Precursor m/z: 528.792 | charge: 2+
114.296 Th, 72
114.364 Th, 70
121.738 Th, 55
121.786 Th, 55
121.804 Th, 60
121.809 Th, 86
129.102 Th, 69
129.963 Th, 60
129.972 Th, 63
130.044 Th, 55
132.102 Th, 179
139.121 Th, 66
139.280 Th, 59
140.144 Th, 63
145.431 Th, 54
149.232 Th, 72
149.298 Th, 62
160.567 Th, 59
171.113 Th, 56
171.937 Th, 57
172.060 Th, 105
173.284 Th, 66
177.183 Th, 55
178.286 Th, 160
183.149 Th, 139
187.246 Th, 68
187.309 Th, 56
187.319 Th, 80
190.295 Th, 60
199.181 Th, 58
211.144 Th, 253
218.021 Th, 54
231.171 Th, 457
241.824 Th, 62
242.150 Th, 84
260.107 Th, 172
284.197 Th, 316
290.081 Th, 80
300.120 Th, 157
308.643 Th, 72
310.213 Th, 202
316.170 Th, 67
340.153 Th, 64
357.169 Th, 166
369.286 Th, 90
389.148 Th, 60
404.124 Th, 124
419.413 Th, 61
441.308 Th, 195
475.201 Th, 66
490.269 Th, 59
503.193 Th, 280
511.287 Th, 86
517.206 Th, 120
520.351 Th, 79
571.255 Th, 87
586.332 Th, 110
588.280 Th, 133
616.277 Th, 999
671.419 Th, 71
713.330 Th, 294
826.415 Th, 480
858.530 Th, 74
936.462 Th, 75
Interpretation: VC[Carbamidomethyl]ENIPIVL (confidence 0.99)
Chemical formula: C47H81N11O14S | Calculated monoisotopic mass: 1055.5685 Da | Share of listed intensity explained: 47% | Cleavages seen: 7 of 8 | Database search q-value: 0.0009 | From protein: GTP-binding nuclear protein Ran (RAN, P62826) | Organism: Homo sapiens
Fragment ions: 132.102 is y1+, 231.171 is y2+, 260.107 is b2+, 310.213 is internal PIV, 389.148 is b3+, 404.124 is internal C[Carbamidomethyl]EN, 441.308 is y4+, 475.201 is a4+, 503.193 is b4+, 517.206 is internal C[Carbamidomethyl]ENI, 588.280 is a5+, 616.277 is b5+, 713.330 is b6+, 826.415 is b7+

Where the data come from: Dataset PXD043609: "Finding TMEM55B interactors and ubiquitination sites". Species of origin: Homo sapiens. Sample details: strain: U2OS; material: cells; genotype: overexpression of TMEM55B-GFP; extract: GFP immunoprecipitation, gel bands. The digesting enzyme was trypsin. MS2 spectra: HCD, acquired on Orbitrap Fusion Lumos.